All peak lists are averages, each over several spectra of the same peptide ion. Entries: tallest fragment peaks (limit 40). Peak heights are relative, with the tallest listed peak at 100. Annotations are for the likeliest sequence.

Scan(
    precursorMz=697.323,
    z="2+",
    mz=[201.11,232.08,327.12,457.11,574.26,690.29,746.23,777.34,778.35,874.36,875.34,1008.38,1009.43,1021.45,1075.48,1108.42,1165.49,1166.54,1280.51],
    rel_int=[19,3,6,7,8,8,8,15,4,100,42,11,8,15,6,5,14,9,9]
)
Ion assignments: 874.36 (y8) | 875.34 (y8+i) | 201.11 (a2) | 777.34 (y7) | 1021.45 (y9) | 1165.49 (y11) | 1280.51 (y12) | 1166.54 (y11+i) | 690.29 (y6) | 574.26 (y11-18(2+)) | 1075.48 (b10) | 1108.42 (y10) | 778.35 (y7+i)
Top hit: IDGSFPSFSHDGK, firm, 99%
Theoretical neutral mass: 1392.6310 Da | Matched intensity: 85% | Backbone bonds with an ion: 8 of 12 | Residues the ladder does not order: F8-H10, D11-K13

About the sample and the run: The sample is from Zea mays. Ions fragmented via HCD. Fragment m/z values are accurate only to about 0.5.